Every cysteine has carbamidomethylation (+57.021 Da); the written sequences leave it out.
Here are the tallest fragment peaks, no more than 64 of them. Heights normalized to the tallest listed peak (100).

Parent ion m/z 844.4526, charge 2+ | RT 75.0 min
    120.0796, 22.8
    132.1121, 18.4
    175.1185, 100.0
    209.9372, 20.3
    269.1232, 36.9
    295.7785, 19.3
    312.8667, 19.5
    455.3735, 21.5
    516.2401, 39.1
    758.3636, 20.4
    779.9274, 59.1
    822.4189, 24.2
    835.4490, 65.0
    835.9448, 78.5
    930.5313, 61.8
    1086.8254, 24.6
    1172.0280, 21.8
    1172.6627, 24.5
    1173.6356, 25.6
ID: ERTELEPVAVLFER - 90%
Molecular formula: C75H122N20O24 | Monoisotopic mass: 1686.8941 Da | Precursor mass error: -2.0 ppm | Backbone bonds with an ion: 4 of 13 | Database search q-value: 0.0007 | Species: Nitrospira moscoviensis | Residues the ladder does not order: R2-E4, L5-E6, P7-E13
Annotated peaks: 175.1185 y1+, 835.9448 p-NH3++, 835.4490 p-H2O++, 930.5313 y8+, 779.9274 y13++, 516.2401 b4+, 269.1232 b2-NH3+, 1172.6627 y10+, 120.0796 Imm-F, 758.3636 b6+

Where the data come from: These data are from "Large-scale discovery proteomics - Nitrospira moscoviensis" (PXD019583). This sample is of Nitrospira moscoviensis origin. Sample details: run type: fraction series; strain: M-1; genome: NZ_CP011801.1; material: cells; medium: NOB mineral salts medium with nitrite; setting: membrane bioreactor, steady state; extract: soluble protein fraction, high pH reversed-phase fractionated; fraction: high pH fraction 4. Protein digestion was performed with trypsin. The instrument in this experiment was Q Exactive.